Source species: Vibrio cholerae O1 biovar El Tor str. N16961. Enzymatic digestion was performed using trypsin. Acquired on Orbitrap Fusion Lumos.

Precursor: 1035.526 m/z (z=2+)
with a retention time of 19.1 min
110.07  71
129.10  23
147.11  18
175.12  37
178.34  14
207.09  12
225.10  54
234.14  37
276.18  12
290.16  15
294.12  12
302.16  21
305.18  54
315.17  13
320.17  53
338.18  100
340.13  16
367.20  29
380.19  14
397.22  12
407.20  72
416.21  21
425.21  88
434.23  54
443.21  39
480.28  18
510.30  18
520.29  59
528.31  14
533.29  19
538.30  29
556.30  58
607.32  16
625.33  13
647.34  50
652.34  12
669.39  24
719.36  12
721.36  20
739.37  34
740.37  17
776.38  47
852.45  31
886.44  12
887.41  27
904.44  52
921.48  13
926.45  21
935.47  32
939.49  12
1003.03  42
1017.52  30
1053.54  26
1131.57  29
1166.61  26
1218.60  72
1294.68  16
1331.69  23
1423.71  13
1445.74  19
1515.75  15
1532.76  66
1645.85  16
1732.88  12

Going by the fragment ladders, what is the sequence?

The 2+ precursor ion, m/z 1035.526, has neutral mass 2069.037 Da.

In the y series, reading runs from the C-terminus and begins at water plus a proton (19.018):
y1 147.11: +128.09 = K
y2 234.14: +87.03 = S
y3 305.18: +71.04 = A
y4 434.23: +129.05 = E
y5 533.29: +99.06 = V
y6 647.34: +114.05 = N
y7 776.38: +129.04 = E
y8 904.44: +128.06 = Q
y9 1017.52: +113.08 = L/I
y10 1131.57: +114.05 = N
y11 1218.60: +87.03 = S
y12 1331.69: +113.09 = L/I
y13 1445.74: +114.05 = N
y14 1532.76: +87.02 = S
y15 1645.85: +113.09 = L/I
y16 1732.88: +87.03 = S
From the end of the y ladder to the whole peptide (MH+): 337.16 = a gap of unknown composition

b series read N-terminus first; origin at a proton (1.007):
b ion 338.18: +337.17 = a gap of unknown composition
b ion 425.21: +87.03 = S
b ion 538.30: +113.09 = L/I
b ion 625.33: +87.03 = S
b ion 739.37: +114.04 = N
b ion 852.45: +113.08 = L/I
b ion 939.49: +87.04 = S
b ion 1053.54: +114.05 = N
b ion 1166.61: +113.07 = L/I
b ion 1294.68: +128.07 = Q
b ion 1423.71: +129.03 = E

So far the sequence reads (337.17 Da)SLSNLSNLQENVEASK, with masses in place of the unread parts. Each L may be isoleucine.

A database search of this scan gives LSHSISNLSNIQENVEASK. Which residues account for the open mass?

337.17 Da is LSH, whose residues add up to 337.175.
The peptide's calculated mass is 2069.039 Da.

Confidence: 99%
Ions assigned: 110.07 [immonium H], 129.10 [y1-H2O], 147.11 [y1], 207.09 [SH-H2O internal], 225.10 [SH internal], 234.14 [y2], 305.18 [y3], 315.17 [ISN internal], 320.17 [b3-H2O], 338.18 [b3], 397.22 [a4], 407.20 [b4-H2O], 416.21 [y4-H2O], 425.21 [b4], 434.23 [y4], 510.30 [a5], 520.29 [b5-H2O], 533.29 [y5], 538.30 [b5], 607.32 [b6-H2O], 625.33 [b6], 647.34 [y6], 721.36 [b7-H2O], 739.37 [b7], 776.38 [y7], 852.45 [b8], 886.44 [y8-H2O], 887.41 [y8-NH3], 904.44 [y8], 921.48 [b9-H2O], 926.45 [y17-H2O(2+)], 935.47 [y17(2+)], 939.49 [b9], 1017.52 [y9], 1053.54 [b10], 1131.57 [y10], 1166.61 [b11], 1218.60 [y11], 1294.68 [b12], 1331.69 [y12], 1423.71 [b13], 1445.74 [y13], 1515.75 [y14-NH3], 1532.76 [y14], 1645.85 [y15], 1732.88 [y16]